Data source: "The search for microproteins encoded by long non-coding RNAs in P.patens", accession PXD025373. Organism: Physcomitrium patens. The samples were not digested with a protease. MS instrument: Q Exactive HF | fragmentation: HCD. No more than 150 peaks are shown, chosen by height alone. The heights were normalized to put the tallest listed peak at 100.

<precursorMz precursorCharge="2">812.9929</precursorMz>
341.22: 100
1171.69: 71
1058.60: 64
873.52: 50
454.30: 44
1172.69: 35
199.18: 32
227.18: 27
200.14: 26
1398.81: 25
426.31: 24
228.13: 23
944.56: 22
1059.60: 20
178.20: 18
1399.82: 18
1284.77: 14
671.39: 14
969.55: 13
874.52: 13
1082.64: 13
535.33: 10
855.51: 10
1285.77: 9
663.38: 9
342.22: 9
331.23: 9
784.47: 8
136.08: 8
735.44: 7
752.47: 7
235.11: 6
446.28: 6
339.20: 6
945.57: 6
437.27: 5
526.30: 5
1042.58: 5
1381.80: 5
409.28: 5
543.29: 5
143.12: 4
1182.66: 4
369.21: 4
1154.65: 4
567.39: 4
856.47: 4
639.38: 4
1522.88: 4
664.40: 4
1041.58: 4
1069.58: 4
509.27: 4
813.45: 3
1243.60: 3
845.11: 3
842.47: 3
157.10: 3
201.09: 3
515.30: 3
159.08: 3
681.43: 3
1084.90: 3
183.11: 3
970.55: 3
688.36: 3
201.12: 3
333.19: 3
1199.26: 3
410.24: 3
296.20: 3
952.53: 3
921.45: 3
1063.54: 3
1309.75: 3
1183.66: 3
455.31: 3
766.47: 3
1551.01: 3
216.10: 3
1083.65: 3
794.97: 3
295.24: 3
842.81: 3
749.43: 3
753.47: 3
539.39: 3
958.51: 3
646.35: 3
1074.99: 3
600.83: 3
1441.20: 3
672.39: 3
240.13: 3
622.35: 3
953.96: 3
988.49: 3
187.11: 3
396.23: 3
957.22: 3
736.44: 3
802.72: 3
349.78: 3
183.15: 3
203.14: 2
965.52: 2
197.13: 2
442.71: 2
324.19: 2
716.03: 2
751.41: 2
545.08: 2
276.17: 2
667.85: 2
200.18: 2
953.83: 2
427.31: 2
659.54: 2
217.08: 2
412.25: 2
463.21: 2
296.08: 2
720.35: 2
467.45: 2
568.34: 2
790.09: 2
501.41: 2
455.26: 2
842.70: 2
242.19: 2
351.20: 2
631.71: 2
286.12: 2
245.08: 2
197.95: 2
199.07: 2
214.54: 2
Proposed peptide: LINIINAPLQGFKIA
How sure: almost certain
Chemical formula: C77H129N19O19
Theoretical neutral mass: 1623.9712 Da
Error: +0.0 ppm
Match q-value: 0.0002
Organism: Physcomitrium patens
Order taken from the database: P8-L9, G11-F12, I14-A15
Fragment ions:
b3	341.22
y11	1171.69
y10	1058.60
y8	873.52
b4	454.30
y11 iso1	1172.69
a2	199.18
b2	227.18
internal IN-CO	200.14
y13	1398.81
a4	426.31
internal IN	228.13
y9	944.56
y10 iso1	1059.60
y13 iso1	1399.82
y12	1284.77
internal PLQGFK	671.39
y8 iso1	874.52
y5	535.33
y12 iso1	1285.77
y6	663.38
b3 iso1	342.22
y3	331.23
b7-NH3	735.44
b7	752.47
internal GFKI	446.28
internal PLQ	339.20
y9 iso1	945.57
b4-NH3	437.27
internal PLQGF	543.29
y11-NH3	1154.65
b5	567.39
b6-NH3	664.40
y10-NH3	1041.58
b6	681.43
internal GFK	333.19
internal APLQ	410.24
b4 iso1	455.31
b7 iso1	753.47
a5	539.39
y6-NH3	646.35
internal PLQGFK iso1	672.39
internal INAP	396.23
b7-NH3 iso1	736.44
y2	203.14
b3-NH3	324.19
internal FK	276.17
a2 iso1	200.18
a4 iso1	427.31
internal IINA	412.25
internal NIIN	455.26
internal KI	242.19